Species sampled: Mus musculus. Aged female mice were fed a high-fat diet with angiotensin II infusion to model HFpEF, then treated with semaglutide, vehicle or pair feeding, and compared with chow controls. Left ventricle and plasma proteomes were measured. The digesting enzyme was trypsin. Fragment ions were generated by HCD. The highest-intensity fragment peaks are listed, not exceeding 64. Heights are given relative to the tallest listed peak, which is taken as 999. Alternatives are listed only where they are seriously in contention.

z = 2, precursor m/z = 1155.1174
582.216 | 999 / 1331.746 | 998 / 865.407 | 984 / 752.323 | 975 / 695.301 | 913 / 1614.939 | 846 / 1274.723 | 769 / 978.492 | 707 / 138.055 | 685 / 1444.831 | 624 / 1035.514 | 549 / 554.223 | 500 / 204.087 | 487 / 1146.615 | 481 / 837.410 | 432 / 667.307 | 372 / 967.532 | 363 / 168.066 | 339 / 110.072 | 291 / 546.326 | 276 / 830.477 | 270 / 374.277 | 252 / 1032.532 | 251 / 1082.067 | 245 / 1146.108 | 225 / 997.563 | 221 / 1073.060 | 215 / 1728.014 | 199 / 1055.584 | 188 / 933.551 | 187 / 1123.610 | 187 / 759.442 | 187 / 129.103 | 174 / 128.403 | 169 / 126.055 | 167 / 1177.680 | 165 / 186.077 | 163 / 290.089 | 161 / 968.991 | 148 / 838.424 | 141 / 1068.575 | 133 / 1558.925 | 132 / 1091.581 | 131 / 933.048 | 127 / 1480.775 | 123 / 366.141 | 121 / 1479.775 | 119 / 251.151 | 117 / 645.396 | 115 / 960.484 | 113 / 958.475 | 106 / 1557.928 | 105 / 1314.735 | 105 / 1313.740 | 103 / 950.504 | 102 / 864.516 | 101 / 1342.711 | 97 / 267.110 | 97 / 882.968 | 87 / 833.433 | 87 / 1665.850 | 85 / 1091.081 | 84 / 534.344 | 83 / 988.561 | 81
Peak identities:
374.277,y3
546.326,y5
645.396,y6
759.442,y7
830.477,y8
967.532,y9
1177.680,y11
1274.723,y12
1331.746,y13
1444.831,y14
1557.928,y15
1614.939,y16
1728.014,y17
864.516,y17^2
933.048,y18^2
997.563,y19^2
582.216,b5
695.301,b6
752.323,b7
865.407,b8
978.492,b9
1035.514,b10
1342.711,b13
1479.775,b14
1032.532,b20^2
1082.067,b21^2
129.103,y1-H2O
950.504,y9-NH3
1313.740,y13-H2O
988.561,y19-H2O^2
960.484,b9-H2O
1073.060,b21-H2O^2
554.223,a5
667.307,a6
837.410,a8
1146.108,precursor-H2O^2
1146.615,precursor-NH3^2
251.151,int HL
267.110,int EH
110.072,immonium H
933.551,y18^2 13C
1314.735,y13-H2O 13C
1480.775,b14 13C
1558.925,y15 13C
Proposed peptides: {"AEDEHLGILGPPIHANVGDKVK": "99%"}
PTMs: none; Formula: C102H165N29O32; Share of listed intensity explained: 80%; Cleavages seen: 17 of 21; Protein match: Ceruloplasmin (Cp, Q61147); Organism: Mus musculus; Neutral mass: 2308.220 Da